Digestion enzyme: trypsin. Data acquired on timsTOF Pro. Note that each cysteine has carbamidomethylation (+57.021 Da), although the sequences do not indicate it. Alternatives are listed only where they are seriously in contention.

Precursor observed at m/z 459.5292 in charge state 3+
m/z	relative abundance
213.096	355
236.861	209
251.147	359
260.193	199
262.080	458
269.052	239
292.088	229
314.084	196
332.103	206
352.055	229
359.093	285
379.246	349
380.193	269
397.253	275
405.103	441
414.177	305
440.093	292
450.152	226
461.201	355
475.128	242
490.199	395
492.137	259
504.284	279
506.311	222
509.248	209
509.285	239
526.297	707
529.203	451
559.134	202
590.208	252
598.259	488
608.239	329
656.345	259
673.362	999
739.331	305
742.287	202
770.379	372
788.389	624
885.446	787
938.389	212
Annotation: 673.362 y5, 885.446 y7, 526.297 y4, 788.389 y6, 529.203 int(DFEH), 405.103 int(CED), 770.379 y6-H2O, 379.246 y3-H2O, 414.177 int(FEH), 739.331 int(PDFEHL), 397.253 y3, 380.193 int(EHL), 492.137 b4, 260.193 y2
Proposed peptide: SCEDPDFEHLK (confident, 99%)
Modifications: only the fixed ones
Intensity explained: 47%
Measured neutral mass: 1375.566 Da
Residues whose order the peaks leave open: S1-D4, L10-K11